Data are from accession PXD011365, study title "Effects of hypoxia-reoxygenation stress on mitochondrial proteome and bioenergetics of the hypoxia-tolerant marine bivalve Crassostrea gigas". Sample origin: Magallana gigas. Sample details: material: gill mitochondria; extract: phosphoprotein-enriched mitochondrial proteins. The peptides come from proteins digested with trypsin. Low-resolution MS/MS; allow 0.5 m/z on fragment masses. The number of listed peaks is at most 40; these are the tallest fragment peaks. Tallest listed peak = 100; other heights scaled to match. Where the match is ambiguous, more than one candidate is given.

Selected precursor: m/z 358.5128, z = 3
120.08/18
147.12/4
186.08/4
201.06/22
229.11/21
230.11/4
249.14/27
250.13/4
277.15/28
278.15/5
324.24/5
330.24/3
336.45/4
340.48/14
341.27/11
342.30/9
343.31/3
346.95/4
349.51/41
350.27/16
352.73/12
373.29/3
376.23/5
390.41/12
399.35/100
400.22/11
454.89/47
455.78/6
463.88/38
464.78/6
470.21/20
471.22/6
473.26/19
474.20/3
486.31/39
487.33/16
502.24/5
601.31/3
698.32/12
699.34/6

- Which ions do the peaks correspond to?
  147.12 → y1
470.21 → y3
601.31 → y4
698.32 → y5
349.51 → y5²⁺
399.35 → y6²⁺
463.88 → y7²⁺
277.15 → b2
376.23 → b3
473.26 → b4
249.14 → a2
352.73 → precursor-H2O³⁺
120.08 → imm. F
471.22 → y3 isotope
474.20 → b4 isotope
699.34 → y5 isotope

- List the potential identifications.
  FEVPMWHK, probability 99%

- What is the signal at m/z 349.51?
  For m/z 349.51, the assignment is y5²⁺: the last 5 residues (PMWHK), charge 2+.

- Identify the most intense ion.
  The peak at m/z 399.35 is the ion y6²⁺, which here means the last 6 residues (VPMWHK), charge 2+.

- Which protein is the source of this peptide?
  Uncharacterized protein (A0A8W8KRI6), residues 107 to 114.

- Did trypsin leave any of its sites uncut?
  None.